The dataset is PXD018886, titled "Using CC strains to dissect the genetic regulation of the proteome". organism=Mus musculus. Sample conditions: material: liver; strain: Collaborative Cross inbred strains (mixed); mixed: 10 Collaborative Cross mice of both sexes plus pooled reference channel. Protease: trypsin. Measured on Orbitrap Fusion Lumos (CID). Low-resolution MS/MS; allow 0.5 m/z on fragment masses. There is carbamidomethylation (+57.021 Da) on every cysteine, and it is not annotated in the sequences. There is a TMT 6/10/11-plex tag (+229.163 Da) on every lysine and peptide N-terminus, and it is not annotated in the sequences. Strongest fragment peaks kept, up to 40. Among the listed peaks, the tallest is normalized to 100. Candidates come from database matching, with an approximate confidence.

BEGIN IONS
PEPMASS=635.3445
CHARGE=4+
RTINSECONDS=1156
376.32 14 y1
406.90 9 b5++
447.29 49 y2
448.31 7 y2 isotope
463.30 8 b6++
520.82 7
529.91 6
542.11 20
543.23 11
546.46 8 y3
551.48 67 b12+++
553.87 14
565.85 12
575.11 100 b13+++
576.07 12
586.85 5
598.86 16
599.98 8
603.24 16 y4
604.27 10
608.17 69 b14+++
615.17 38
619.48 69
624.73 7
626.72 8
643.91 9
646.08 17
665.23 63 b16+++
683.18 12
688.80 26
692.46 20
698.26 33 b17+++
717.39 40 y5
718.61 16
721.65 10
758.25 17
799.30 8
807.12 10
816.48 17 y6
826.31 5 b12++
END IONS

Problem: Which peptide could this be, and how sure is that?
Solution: INM[Oxidation]AHLCIVGCHAVNGVAK
How sure: 0.99

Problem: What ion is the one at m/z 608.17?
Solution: Peak m/z 608.17 -> b14+++: the first 14 residues (INMAHLCIVGCHAV), charge 3+.

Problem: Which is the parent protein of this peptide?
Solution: Glycogen phosphorylase, liver form (Pygl, Q9ET01), residues 440 to 458.